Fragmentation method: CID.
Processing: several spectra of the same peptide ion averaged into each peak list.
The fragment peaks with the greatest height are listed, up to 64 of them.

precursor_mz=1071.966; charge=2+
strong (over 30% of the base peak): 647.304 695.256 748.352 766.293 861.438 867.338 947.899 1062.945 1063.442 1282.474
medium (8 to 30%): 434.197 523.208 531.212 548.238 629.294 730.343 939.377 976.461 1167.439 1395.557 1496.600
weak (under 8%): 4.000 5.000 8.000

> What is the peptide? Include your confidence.
#1 TFGQNVTLDDNATAGDSEC[Carbamidomethyl]K | 99%

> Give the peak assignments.
434.20 -> b4 | 523.21 -> y4 | 531.21 -> b5-NH3 | 548.24 -> b5 | 629.29 -> b6-H2O | 647.30 -> b6 | 695.26 -> y6 | 730.34 -> b7-H2O | 748.35 -> b7 | 766.29 -> y7 | 861.44 -> b8 | 867.34 -> y8 | 939.38 -> y18-NH3 2+ | 947.90 -> y18 2+ | 976.46 -> b9 | 1062.95 -> prec-H2O 2+ | 1063.44 -> prec-NH3 2+ | 1167.44 -> y11 | 1282.47 -> y12 | 1395.56 -> y13 | 1496.60 -> y14

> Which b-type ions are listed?
b4, b5, b6, b7, b8 and b9.